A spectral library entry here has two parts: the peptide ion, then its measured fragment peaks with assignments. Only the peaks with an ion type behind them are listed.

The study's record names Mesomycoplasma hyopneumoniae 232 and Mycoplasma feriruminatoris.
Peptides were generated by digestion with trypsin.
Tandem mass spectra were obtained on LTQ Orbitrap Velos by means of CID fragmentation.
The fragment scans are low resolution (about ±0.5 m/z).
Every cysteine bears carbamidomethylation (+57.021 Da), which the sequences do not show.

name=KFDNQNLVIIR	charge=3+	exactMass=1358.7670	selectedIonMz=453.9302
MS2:
  (250.76, 5) = y4++
  (288.21, 10) = y2
  (317.24, 2) = b5++
  (374.30, 23) = b6++
  (391.27, 6) = b3
  (392.30, 2) = b3 13C
  (401.32, 94) = y3
  (402.30, 18) = y3 13C
  (471.65, 11) = b8-H2O++ or b8-NH3++
  (480.44, 32) = b8++
  (500.40, 100) = y4
  (501.38, 24) = y4 13C
  (505.25, 3) = b4
  (536.97, 6) = b9++
  (613.47, 9) = y5
  (614.43, 3) = y5 13C
  (616.43, 2) = y10++
  (633.35, 5) = b5
  (727.50, 2) = y6
  (747.37, 24) = b6
  (748.38, 8) = b6 13C
  (860.47, 15) = b7
  (861.46, 8) = b7 13C
Assignment confidence: 0.99

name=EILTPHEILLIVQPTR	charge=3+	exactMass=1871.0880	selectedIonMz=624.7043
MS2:
  (300.63, 8) = y5++
  (357.25, 10) = y6++
  (373.17, 53) = y3
  (374.19, 6) = y3 13C
  (413.78, 9) = y7++
  (483.25, 10) = y4-H2O
  (484.22, 17) = y4-NH3
  (501.27, 81) = y4
  (502.26, 11) = y4 13C
  (523.89, 18) = b9++
  (571.38, 40) = b10-H2O++
  (580.37, 31) = b10++
  (600.32, 100) = y5
  (601.38, 9) = y5 13C
  (628.00, 16) = b11-H2O++
  (637.08, 32) = b11++
  (677.33, 13) = b12-H2O++
  (686.40, 17) = b12++
  (691.44, 9) = b6
  (708.66, 25) = y12++
  (713.43, 56) = y6
  (714.50, 12) = y6 13C
  (741.61, 7) = b13-H2O++
  (750.67, 30) = b13++
  (759.14, 13) = y13++
  (806.65, 10) = y14-H2O++
  (815.57, 40) = y14++
  (826.51, 11) = y7
  (849.81, 8) = b15++
  (933.54, 6) = b8
  (939.66, 5) = y8
  (1028.58, 38) = b9-H2O
  (1029.51, 10) = b9-H2O 13C
  (1046.61, 13) = b9
  (1159.71, 13) = b10
  (1160.81, 5) = b10 13C
  (1254.72, 21) = b11-H2O
  (1255.90, 6) = b11-H2O 13C
  (1272.82, 7) = b11
Assignment confidence: 0.99

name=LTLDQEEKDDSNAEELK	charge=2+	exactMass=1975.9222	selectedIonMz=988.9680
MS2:
  (371.32, 17) = y3-H2O
  (700.50, 16) = b6
  (703.38, 15) = y6
  (730.39, 13) = b13++
  (768.07, 37) = y13++
  (790.47, 100) = y7
  (791.52, 26) = y7 13C
  (825.58, 57) = y14++
  (859.63, 20) = b15++
  (882.15, 64) = y15++
  (905.47, 63) = y8
  (906.37, 31) = y8 13C
  (932.56, 43) = y16++
  (957.55, 14) = b8
  (1020.51, 71) = y9
  (1021.61, 46) = y9 13C
  (1072.57, 21) = b9
  (1073.69, 14) = b9 13C
  (1148.59, 60) = y10
  (1149.61, 46) = y10 13C
  (1187.61, 63) = b10
  (1188.64, 38) = b10 13C
  (1259.67, 21) = y11-H2O
  (1277.60, 61) = y11
  (1278.58, 26) = y11 13C
  (1388.66, 21) = b12
  (1406.71, 28) = y12
  (1407.74, 29) = y12 13C
  (1717.90, 18) = b15
Assignment confidence: 0.99

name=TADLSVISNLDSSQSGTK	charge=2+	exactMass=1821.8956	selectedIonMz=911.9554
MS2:
  (288.09, 3) = b3
  (305.22, 3) = y3
  (383.25, 3) = b4-H2O
  (392.26, 5) = y4
  (401.19, 3) = b4
  (488.23, 3) = b5
  (520.36, 4) = y5
  (569.30, 19) = b6-H2O
  (587.34, 10) = b6
  (607.34, 9) = y6
  (676.39, 3) = y7-H2O
  (682.34, 10) = b7-H2O
  (694.37, 22) = y7
  (695.39, 4) = y7 13C
  (700.42, 9) = b7
  (769.50, 3) = b8-H2O
  (787.50, 3) = b8
  (791.41, 3) = y8-H2O
  (809.40, 38) = y8
  (810.43, 8) = y8 13C
  (922.52, 11) = y9
  (923.45, 2) = y9 13C
  (996.61, 5) = b10-H2O
  (1014.57, 13) = b10
  (1015.60, 6) = b10 13C
  (1018.62, 3) = y10-H2O
  (1019.58, 5) = y10-NH3
  (1036.51, 34) = y10
  (1037.53, 10) = y10 13C
  (1105.59, 8) = y11-H2O
  (1106.58, 12) = y11-NH3
  (1112.57, 3) = b11-NH3
  (1123.56, 100) = y11
  (1124.55, 28) = y11 13C
  (1129.64, 8) = b11
  (1130.67, 4) = b11 13C
  (1216.77, 3) = b12
  (1218.66, 8) = y12-H2O
  (1219.59, 10) = y12-NH3
  (1220.69, 3) = y12-NH3 13C
  (1236.66, 55) = y12
  (1237.62, 19) = y12 13C
  (1318.74, 4) = y13-NH3
  (1335.72, 11) = y13
  (1336.72, 5) = y13 13C
  (1422.81, 11) = y14
  (1423.83, 5) = y14 13C
  (1431.79, 4) = b14
Assignment confidence: 0.99